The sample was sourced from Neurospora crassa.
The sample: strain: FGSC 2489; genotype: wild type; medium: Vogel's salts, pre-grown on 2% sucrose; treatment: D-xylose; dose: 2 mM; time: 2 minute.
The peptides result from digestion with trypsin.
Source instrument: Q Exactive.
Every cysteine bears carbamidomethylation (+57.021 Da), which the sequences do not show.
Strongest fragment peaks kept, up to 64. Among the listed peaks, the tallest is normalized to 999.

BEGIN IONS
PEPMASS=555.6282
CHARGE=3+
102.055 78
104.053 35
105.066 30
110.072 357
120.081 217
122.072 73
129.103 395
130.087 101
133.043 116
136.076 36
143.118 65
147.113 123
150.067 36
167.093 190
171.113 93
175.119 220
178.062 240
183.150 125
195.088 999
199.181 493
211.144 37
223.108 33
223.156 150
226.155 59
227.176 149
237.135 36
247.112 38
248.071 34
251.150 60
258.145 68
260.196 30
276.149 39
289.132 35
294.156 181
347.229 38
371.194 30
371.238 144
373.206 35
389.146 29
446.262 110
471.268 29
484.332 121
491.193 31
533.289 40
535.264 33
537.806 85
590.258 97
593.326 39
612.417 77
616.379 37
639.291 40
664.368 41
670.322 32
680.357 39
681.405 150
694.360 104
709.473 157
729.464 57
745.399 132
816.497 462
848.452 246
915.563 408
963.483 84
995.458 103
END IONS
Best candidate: LIVSCKDPSAFGLEK isolated at M+1
Match confidence: 0.90
PTMs: only the fixed ones | Elemental formula: C74H122N18O23S | Monoisotopic mass: 1662.8651 Da | Observed mass: 1663.863 Da (M+1 peak) | Order taken from the database: V3-K6, P8-S9, G12-E14
Ions assigned: 102.055 (E immonium), 120.081 (F immonium), 129.103 (y1-H2O), 130.087 (y1-NH3), 133.043 (C(cam) immonium), 147.113 (y1), 199.181 (a2), 227.176 (b2), 258.145 (y2-H2O), 446.262 (y4), 491.193 (internal-SCKD), 593.326 (y5), 664.368 (y6), 848.452 (y8), 963.483 (y9)
Probably mixed in: HILDCMADPKLPVR/3 at m/z 555.63, with 175.119 (y1), 251.150 (b2), 371.238 (y3), 612.417 (y5), 639.291 (b5), 709.473 (y6)